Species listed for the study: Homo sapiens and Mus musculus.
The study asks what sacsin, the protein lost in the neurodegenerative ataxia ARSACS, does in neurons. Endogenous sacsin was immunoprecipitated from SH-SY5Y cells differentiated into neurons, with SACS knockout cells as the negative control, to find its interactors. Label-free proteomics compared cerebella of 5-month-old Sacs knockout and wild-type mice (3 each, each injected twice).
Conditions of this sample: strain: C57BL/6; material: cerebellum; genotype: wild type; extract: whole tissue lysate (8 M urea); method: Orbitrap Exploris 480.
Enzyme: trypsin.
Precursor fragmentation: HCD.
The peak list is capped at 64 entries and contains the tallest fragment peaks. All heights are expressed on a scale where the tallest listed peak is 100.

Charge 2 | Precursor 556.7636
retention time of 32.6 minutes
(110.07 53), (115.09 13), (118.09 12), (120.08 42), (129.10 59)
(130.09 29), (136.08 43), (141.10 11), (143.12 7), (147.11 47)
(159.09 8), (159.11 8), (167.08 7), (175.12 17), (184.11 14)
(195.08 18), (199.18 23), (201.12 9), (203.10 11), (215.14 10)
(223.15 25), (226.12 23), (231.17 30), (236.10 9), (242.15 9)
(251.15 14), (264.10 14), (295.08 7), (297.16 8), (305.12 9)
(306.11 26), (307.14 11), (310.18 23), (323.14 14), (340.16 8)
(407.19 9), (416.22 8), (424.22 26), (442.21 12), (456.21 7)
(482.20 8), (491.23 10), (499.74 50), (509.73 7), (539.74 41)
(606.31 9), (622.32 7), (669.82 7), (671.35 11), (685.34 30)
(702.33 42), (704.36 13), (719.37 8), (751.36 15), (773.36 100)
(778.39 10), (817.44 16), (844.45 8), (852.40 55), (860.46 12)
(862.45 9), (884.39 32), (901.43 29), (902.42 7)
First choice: NPQAFMNYK 0.99
Modifications: none; Molecular formula: C50H73N13O14S; Calculated monoisotopic mass: 1111.5121 Da; Bond coverage: 7 of 8; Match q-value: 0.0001; Taxon: Mus musculus; Observed mass: 1111.513 Da; Residues the ladder does not order: F5-M6
Explained peaks:
| m/z | ion |
|---|---|
| 147.11 | y(1) |
| 310.18 | y(2) |
| 424.22 | y(3) |
| 702.33 | y(5) |
| 773.36 | y(6) |
| 901.43 | y(7) |
| 499.74 | y(8)²⁺ |
| 340.16 | b(3) |
| 129.10 | y(1)-H2O |
| 130.09 | y(1)-NH3 |
| 407.19 | y(3)-NH3 |
| 884.39 | y(7)-NH3 |
| 491.23 | y(8)-NH3²⁺ |
| 195.08 | b(2)-NH3 |
| 323.14 | b(3)-NH3 |
| 184.11 | a(2) |
| 226.12 | internal PQ |
| 297.16 | internal PQA |
| 120.08 | imm(F) |
| 136.08 | imm(Y) |